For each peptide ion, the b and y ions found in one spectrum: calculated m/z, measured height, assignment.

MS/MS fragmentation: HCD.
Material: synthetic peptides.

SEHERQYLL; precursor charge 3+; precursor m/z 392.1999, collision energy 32
132.102 0.628 (y1);
217.082 0.115 (b2);
245.186 0.028 (y2);
320.146 0.152 (b5^2);
354.141 0.121 (b3);
384.175 1.000 (b6^2);
465.707 0.186 (b7^2);
483.183 0.038 (b4);
639.284 0.297 (b5);
767.343 0.563 (b6);
930.406 0.211 (b7)

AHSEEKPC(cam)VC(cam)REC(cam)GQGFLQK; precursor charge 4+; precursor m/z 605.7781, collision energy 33
147.113 0.330 (y1);
209.103 1.000 (b2);
275.171 0.084 (y2);
296.135 0.111 (b3);
388.255 0.090 (y3);
425.178 0.077 (b4);
554.221 0.143 (b5);
580.266 0.113 (y14^3);
622.964 0.052 (y15^3);
629.263 0.215 (b16^3);
678.286 0.051 (b17^3);
682.315 0.054 (b6);
738.003 0.198 (y18^3);
741.353 0.099 (y12^2);
777.425 0.066 (y7);
821.368 0.089 (y13^2);
869.895 0.541 (y14^2);
933.942 0.051 (y15^2);
943.391 0.300 (b16^2);
1016.925 0.143 (b17^2)

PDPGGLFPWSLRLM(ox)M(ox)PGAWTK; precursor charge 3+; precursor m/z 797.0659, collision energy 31
147.113 0.224 (y1);
213.087 0.877 (b2);
248.160 0.234 (y2);
310.140 0.028 (b3);
367.161 0.035 (b4);
424.183 0.052 (b5);
434.240 0.138 (y3);
505.277 0.050 (y4);
537.267 0.133 (b6);
659.351 0.187 (y6);
711.865 0.039 (y12^2);
804.905 0.066 (y13^2);
806.387 0.041 (y7);
853.431 1.000 (y14^2);
926.966 0.444 (y15^2);
983.508 0.121 (y16^2);
1012.018 0.109 (y17^2);
1040.529 0.300 (y18^2);
1089.055 0.426 (y19^2);
1146.569 0.075 (y20^2)

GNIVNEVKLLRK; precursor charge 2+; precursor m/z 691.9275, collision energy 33
147.113 0.362 (y1);
172.072 0.708 (b2);
285.156 0.836 (b3);
303.214 0.104 (y2);
384.224 0.132 (b4);
416.298 0.104 (y3);
500.319 0.214 (y8^2);
529.382 0.215 (y4);
549.853 0.332 (y9^2);
606.395 0.239 (y10^2);
618.875 0.048 (b11^2);
627.310 0.058 (b6);
657.477 0.309 (y5);
756.545 0.268 (y6);
885.588 0.285 (y7);
999.631 1.000 (y8);
1098.699 0.479 (y9);
1211.783 0.042 (y10)

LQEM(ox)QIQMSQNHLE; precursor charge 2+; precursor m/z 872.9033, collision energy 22
242.150 0.370 (b2);
371.193 0.192 (b3);
398.203 0.093 (y3);
512.246 0.226 (y4);
518.228 0.216 (b4);
640.305 0.218 (y5);
646.286 0.249 (b5);
687.811 0.093 (y11^2);
727.337 0.834 (y6);
742.835 0.198 (b12^2);
752.332 0.635 (y12^2);
759.371 0.591 (b6);
799.377 0.625 (b13^2);
816.361 0.203 (y13^2);
858.377 0.675 (y7);
887.429 0.363 (b7);
986.436 1.000 (y8);
1018.470 0.409 (b8);
1099.520 0.319 (y9);
1105.502 0.108 (b9);
1227.579 0.206 (y10);
1233.560 0.053 (b10);
1347.603 0.043 (b11);
1374.614 0.156 (y11);
1503.657 0.221 (y12)

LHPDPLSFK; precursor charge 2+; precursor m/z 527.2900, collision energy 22
147.113 0.007 (y1);
251.150 0.691 (b2);
294.181 0.003 (y2);
381.213 0.007 (y3);
402.219 0.007 (y7^2);
463.230 0.028 (b4);
470.748 0.075 (y8^2);
591.350 0.104 (y5);
706.377 0.008 (y6);
803.430 1.000 (y7);
907.467 0.009 (b8)

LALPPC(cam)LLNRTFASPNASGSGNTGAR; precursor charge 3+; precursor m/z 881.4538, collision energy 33
175.119 0.623 (y1);
185.128 1.000 (b2);
246.156 0.076 (y2);
298.213 0.180 (b3);
303.178 0.098 (y3);
404.225 0.130 (y4);
544.758 0.124 (y12^2);
575.290 0.160 (y6);
662.322 0.242 (y7);
719.343 0.312 (y8);
806.375 0.574 (y9);
825.901 0.115 (y17^2);
877.412 0.307 (y10);
882.922 0.152 (y18^2);
939.464 0.115 (y19^2);
991.455 0.184 (y11);
996.006 0.092 (y20^2);
1076.022 0.133 (y21^2);
1088.508 0.397 (y12);
1124.548 0.553 (y22^2);
1170.592 0.100 (b23^2);
1173.074 0.453 (y23^2);
1175.540 0.158 (y13);
1229.616 0.072 (y24^2);
1246.577 0.117 (y14);
1494.693 0.067 (y16)